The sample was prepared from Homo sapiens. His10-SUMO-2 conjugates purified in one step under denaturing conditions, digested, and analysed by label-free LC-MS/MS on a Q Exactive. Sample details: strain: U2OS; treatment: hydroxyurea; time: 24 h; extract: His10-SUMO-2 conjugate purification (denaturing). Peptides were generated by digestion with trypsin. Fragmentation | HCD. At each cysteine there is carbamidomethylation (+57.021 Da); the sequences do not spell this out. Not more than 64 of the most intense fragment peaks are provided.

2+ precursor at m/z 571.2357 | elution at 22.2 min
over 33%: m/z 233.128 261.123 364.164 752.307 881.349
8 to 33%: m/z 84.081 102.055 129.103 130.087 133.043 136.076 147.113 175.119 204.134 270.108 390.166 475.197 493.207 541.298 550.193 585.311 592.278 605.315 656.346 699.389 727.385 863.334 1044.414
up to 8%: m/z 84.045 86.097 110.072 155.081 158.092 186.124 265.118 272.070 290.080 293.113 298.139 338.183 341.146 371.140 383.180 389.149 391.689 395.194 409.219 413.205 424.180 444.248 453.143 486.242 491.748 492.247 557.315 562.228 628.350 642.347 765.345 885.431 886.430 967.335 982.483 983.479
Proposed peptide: PYECVECGK
Probability: 70%
Other contenders: PYECVQ[Deamidated]CGK - 20%
Matched peaks, assuming the first:
Imm-E-H2O: 84.045
Imm-K-NH3: 84.081
Imm-E: 102.055
y1-H2O+: 129.103
y1-NH3+: 130.087
Imm-C(cam): 133.043
Imm-Y: 136.076
y1+: 147.113
y2-H2O+: 186.124
y2+: 204.134
a2+: 233.128
b2+: 261.123
int(YE-CO): 265.118
int(EC-H2O): 272.070
int(EC): 290.080
int(YE): 293.113
y3+: 364.164
int(ECV-H2O): 371.140
int(ECV): 389.149
b3+: 390.166
int(YEC): 453.143
y4-H2O+: 475.197
y4+: 493.207
b4+: 550.193
precursor-H2O++: 562.228
y5+: 592.278
y6+: 752.307
y7-H2O+: 863.334
y7+: 881.349
y8+: 1044.414
Probable co-eluting peptide: RQSNVAAPGDATPPAEK [z=3] - y4+ 444.248, b4+ 486.242, y5+ 541.298, b5+ 585.311, y6+ 642.347, b6+ 656.346, b7+ 727.385, y9+ 885.431, y10+ 982.483